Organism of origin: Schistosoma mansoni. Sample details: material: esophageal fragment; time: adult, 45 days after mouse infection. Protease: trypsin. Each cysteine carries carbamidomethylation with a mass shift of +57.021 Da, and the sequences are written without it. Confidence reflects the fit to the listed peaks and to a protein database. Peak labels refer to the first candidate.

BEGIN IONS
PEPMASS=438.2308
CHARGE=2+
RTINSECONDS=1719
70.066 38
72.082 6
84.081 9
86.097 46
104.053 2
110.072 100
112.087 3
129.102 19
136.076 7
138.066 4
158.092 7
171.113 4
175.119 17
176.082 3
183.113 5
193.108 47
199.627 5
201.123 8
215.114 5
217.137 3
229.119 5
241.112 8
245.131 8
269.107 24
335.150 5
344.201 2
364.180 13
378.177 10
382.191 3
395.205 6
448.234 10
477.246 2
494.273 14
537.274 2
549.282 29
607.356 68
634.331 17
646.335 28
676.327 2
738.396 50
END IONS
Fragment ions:
| m/z | ion |
|---|---|
| 110.07 | immonium H |
| 607.36 | y5 |
| 738.40 | y6 |
| 86.10 | immonium L/I |
| 269.11 | b2 |
| 175.12 | y1 |
| 494.27 | y4 |
| 364.18 | b3-H2O |
| 378.18 | y3-NH3 |
| 245.13 | internal ML |
| 241.11 | a2 |
| 136.08 | immonium Y |
| 158.09 | y1-NH3 |
| 72.08 | immonium V |
| 395.21 | y3 |
| 215.11 | y2-NH3 |
| 112.09 | immonium R-NH3 |
| 217.14 | internal ML-CO |
| 382.19 | b3 |
| 104.05 | immonium M |
| 477.25 | y4-NH3 |
| 344.20 | internal MLV |
Peptide call: HMLVYGR (99%)
Mass error: -1.5 ppm; Matched intensity: 63%; Bonds covered: 5 of 6; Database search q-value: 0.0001; Precursor neutral mass: 874.447 Da; Order taken from the database: Y5-G6